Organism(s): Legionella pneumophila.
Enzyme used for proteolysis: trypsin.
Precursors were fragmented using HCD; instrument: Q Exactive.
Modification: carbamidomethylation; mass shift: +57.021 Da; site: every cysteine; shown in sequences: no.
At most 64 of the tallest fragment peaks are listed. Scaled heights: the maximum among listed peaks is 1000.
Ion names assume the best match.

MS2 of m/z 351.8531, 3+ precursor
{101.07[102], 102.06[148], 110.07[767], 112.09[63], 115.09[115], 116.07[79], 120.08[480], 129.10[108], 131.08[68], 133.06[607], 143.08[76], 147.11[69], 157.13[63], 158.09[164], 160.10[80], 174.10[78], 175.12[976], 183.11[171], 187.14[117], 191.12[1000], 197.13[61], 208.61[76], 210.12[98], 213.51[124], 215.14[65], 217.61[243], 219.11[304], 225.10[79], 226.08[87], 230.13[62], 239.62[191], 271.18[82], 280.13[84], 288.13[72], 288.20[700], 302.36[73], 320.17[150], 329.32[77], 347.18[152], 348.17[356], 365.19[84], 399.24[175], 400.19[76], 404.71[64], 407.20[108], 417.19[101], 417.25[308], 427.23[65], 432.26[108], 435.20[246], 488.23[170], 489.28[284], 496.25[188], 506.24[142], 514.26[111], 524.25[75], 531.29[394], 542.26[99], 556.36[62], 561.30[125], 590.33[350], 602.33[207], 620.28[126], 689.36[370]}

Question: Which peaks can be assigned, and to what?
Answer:
175.12 y1 +R
288.20 y2 +L
417.25 y3 +E
531.29 y4 +N
602.33 y5 +A
689.36 y6 +S
365.19 b3 +QVH
158.09 y1-17
271.18 y2-17
399.24 y3-18
514.26 y4-17
404.71 y7-18(2+)
210.12 b2-18
347.18 b3-18
348.17 b3-17
174.10 b3-18(2+)
435.20 b4-17
217.61 b4-18(2+)
506.24 b5-17
620.28 b6-17
101.07 a1
225.10 int HS
102.06 imm E
110.07 imm H
112.09 imm R-17

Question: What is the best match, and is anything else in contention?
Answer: {"QVHSANELR": "secure, 99%"}

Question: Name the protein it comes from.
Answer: NAD(P) transhydrogenase subunit beta (pntB, Q5ZX58), residues 289 to 297.

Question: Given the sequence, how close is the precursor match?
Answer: Since the calculated m/z is 351.8527, the error works out to +1.1 ppm.

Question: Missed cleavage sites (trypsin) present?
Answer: It has none.

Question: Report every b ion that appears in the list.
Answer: b3.